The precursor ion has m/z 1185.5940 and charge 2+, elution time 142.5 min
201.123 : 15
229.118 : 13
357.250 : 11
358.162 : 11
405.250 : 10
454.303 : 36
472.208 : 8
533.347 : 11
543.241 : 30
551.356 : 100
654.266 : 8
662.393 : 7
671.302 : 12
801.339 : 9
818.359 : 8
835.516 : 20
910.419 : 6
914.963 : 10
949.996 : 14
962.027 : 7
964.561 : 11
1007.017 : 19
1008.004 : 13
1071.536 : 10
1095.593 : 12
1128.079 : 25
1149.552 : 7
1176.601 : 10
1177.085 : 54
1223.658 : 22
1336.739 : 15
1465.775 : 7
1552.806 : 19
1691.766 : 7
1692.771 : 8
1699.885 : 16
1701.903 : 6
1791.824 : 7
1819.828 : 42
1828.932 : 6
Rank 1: DLENAQFSEIQMERQPPPLK, probability 0.99
Calculated mass: 2369.1685 Da
Error: +2.1 ppm
Matched intensity: 87%
Protein: Thiol S-methyltransferase TMT1B (TMT1B, Q6UX53)
Protein positions: 211-230
Protein's organism: Homo sapiens
Precursor neutral mass: 2369.173 Da
Residues whose order the peaks leave open: P18-K20
Peak assignments:
  201.12 a2
  229.12 b2
  357.25 y3
  358.16 b3
  405.25 internal PPPL
  454.30 y4
  472.21 b4
  543.24 b5
  551.36 y5
  662.39 y6-NH3
  671.30 b6
  801.34 b7-NH3
  835.52 y7
  910.42 b15(2+)
  950.00 y16(2+)
  964.56 y8
  1007.02 y17(2+)
  1071.54 y18(2+)
  1095.59 y9
  1128.08 y19(2+)
  1177.09 parent-NH3(2+)
  1223.66 y10
  1336.74 y11
  1465.78 y12
  1552.81 y13
  1691.77 b14
  1692.77 b14+i
  1699.89 y14
  1791.82 a15
  1819.83 b15

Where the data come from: The origin of the sample is Homo sapiens. Recorded for this sample: method: Q Exactive, LC-MS/MS. Protease for the digest: trypsin. The experiment used HCD for fragmentation.